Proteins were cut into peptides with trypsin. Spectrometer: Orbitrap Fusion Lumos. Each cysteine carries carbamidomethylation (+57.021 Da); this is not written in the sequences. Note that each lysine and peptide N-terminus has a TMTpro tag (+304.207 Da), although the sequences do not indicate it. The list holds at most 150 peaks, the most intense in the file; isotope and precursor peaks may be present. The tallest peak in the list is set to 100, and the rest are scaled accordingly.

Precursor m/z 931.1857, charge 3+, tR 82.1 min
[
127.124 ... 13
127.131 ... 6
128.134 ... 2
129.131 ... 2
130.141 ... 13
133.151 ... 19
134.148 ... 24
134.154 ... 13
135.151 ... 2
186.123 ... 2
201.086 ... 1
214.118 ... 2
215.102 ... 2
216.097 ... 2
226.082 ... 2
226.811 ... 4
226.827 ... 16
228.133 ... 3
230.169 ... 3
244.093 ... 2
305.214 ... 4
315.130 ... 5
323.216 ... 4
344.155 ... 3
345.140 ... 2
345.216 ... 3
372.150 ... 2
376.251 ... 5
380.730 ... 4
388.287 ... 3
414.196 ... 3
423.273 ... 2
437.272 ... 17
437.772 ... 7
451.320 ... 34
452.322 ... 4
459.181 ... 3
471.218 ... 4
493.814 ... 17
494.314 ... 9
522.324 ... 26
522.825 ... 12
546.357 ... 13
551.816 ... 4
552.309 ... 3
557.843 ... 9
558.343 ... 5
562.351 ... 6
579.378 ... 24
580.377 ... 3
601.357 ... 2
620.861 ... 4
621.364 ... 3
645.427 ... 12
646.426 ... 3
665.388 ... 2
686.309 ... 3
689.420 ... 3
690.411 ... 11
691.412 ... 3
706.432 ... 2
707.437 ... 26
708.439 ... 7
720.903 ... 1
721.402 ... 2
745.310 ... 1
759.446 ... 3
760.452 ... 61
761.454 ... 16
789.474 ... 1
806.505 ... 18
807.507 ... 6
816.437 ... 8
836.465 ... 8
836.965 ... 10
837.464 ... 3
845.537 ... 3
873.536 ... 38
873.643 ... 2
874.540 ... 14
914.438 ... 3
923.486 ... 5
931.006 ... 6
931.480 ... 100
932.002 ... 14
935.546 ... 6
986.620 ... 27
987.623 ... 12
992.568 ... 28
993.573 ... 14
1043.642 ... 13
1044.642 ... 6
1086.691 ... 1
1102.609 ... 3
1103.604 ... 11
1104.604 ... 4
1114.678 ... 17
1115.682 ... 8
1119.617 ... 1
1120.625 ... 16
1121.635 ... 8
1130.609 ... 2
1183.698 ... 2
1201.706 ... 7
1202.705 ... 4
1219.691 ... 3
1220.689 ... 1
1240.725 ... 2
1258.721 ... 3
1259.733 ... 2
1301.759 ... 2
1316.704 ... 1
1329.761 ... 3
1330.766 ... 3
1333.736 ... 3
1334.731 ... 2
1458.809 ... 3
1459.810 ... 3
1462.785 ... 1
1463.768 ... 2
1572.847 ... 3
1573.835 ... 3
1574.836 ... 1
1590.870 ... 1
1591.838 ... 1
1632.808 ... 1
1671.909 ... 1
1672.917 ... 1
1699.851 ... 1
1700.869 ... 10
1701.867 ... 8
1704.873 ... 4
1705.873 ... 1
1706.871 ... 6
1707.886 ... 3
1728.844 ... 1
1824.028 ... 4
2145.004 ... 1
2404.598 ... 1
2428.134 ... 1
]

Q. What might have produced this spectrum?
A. AGLVDILGASGAENVQGEVQQK
Confidence: 0.99

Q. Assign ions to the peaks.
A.
451.320: y1
579.378: y2
707.437: y3
806.505: y4
935.546: y5
992.568: y6
1120.625: y7
1219.691: y8
1333.736: y9
1462.785: y10
376.251: b1
546.357: b3
645.427: b4
760.452: b5
873.536: b6
986.620: b7
1043.642: b8
1114.678: b9
1201.706: b10
1258.721: b11
1329.761: b12
1458.809: b13
1572.847: b14
1671.909: b15
562.351: y2-NH3
690.411: y3-NH3
789.474: y4-NH3
1102.609: y7-H2O
1103.604: y7-NH3
551.816: y7-H2O^2
552.309: y7-NH3^2
1316.704: y9-NH3
1183.698: b10-H2O
1240.725: b11-H2O
845.537: a6
1086.691: a9
186.123: int NV-CO
201.086: int AE
214.118: int NV
215.102: int VD
216.097: int GAS
226.082: int EN-H2O
228.133: int VQ
244.093: int EN
315.130: int AEN
345.140: int SGAE
372.150: int GAEN
414.196: int AENV
471.218: int ENVQ
305.214: intact tag
127.124: reporter ion
127.131: reporter ion
128.134: reporter ion
129.131: reporter ion
130.141: reporter ion
133.151: reporter ion
134.148: reporter ion
134.154: reporter ion
135.151: reporter ion
452.322: y1+i
580.377: y2+i
646.426: b4+i
691.412: y3-NH3+i
708.439: y3+i
761.454: b5+i
807.507: y4+i
874.540: b6+i
987.623: b7+i
993.573: y6+i
1044.642: b8+i
1104.604: y7-NH3+i
1115.682: b9+i
1121.635: y7+i
1202.705: b10+i
1220.689: y8+i
1259.733: b11+i
1330.766: b12+i
1334.731: y9+i
1459.810: b13+i
1672.917: b15+i

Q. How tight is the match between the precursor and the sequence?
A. Compared with the calculated m/z (931.1864), the error amounts to -0.7 ppm.